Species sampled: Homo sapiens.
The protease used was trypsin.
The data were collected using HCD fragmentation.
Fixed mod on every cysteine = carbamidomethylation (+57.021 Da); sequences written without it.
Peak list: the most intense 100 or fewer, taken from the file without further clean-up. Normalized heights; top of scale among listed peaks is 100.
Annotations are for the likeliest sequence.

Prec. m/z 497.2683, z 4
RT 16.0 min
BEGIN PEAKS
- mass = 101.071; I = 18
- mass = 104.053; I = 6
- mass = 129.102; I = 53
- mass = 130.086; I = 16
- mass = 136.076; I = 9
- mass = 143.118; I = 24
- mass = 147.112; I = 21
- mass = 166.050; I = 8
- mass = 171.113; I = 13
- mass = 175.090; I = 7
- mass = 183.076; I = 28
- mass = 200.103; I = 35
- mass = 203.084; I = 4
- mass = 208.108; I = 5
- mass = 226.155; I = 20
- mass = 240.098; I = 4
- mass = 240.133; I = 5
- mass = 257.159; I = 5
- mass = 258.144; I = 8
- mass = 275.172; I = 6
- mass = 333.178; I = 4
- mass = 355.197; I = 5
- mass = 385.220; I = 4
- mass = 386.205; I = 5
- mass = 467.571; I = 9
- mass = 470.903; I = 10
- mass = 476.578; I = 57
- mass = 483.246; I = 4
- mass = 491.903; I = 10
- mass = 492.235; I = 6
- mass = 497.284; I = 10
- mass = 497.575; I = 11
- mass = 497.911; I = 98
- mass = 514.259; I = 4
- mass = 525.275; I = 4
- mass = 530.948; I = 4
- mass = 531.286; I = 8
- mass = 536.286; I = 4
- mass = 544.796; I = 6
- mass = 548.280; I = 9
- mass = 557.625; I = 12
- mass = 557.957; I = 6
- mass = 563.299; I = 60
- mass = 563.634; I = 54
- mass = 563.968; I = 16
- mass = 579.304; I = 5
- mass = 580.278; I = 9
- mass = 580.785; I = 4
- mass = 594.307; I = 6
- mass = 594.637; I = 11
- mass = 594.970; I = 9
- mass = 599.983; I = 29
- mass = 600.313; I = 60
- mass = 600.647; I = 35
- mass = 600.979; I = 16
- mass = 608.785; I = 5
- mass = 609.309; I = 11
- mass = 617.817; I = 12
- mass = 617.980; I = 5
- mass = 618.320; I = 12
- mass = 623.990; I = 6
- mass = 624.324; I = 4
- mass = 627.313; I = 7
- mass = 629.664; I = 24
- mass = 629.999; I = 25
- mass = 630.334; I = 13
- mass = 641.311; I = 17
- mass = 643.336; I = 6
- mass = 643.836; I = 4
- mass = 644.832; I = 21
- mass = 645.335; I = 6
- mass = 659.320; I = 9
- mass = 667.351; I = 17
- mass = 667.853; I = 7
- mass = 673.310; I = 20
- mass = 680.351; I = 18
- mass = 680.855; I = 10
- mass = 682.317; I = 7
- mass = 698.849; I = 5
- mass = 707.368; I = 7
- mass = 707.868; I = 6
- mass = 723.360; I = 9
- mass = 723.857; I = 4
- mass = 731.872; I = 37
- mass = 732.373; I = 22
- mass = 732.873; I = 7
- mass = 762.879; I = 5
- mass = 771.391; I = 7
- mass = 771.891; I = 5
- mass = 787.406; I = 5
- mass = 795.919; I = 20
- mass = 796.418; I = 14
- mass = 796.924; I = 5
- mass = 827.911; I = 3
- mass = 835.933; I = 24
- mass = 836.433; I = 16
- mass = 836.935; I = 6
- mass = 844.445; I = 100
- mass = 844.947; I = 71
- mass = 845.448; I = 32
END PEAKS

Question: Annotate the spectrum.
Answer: 147.11 = y1+ +K, 275.17 = y2+ +Q, 531.29 = y4+ +QQ, 787.41 = y6+ +QQ, 536.29 = y8++ +RQ, 617.82 = y9++ +Y, 667.35 = y10++ +V, 731.87 = y11++ +E, 795.92 = y12++ +K, 530.95 = y12+++, 844.45 = y13++ +P, 563.30 = y13+++, 629.66 = y15+++ +AQ, 171.11 = b2+ +VA, 129.10 = y1-H2O+, 130.09 = y1-NH3+, 257.16 = y2-H2O+, 258.14 = y2-NH3+, 385.22 = y3-H2O+, 386.21 = y3-NH3+, 514.26 = y4-NH3+, 609.31 = y9-NH3++, 723.36 = y11-NH3++, 835.93 = y13-NH3++, 143.12 = a2+, 200.10 = int AQ, 226.16 = int PK, 355.20 = int PKE, 548.28 = int EVYR, 101.07 = immonium Q, 136.08 = immonium Y, 563.63 = y13+++ iso1, 563.97 = y13+++ iso2, 618.32 = y9++ iso1, 630.00 = y15+++ iso1, 630.33 = y15+++ iso2, 667.85 = y10++ iso1, 723.86 = y11-NH3++ iso1, 732.37 = y11++ iso1, 732.87 = y11++ iso2, 796.42 = y12++ iso1, 796.92 = y12++ iso2, 836.43 = y13-NH3++ iso1, 836.94 = y13-NH3++ iso2, 844.95 = y13++ iso1, 845.45 = y13++ iso2

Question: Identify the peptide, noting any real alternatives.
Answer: VAQPKEVYRQQQQQQK
How sure: secure, 99%
Other candidates: none close

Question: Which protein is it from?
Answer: Heterogeneous nuclear ribonucleoprotein D-like (HNRNPDL, O14979), residues 307 to 322.

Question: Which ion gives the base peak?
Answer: The signal at m/z 844.445 is annotated y13++: the last 13 residues (PKEVYRQQQQQQK), charge 2+.

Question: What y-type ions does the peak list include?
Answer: y1, y2, y4, y6, y8, y9, y10, y11, y12, y13 and y15.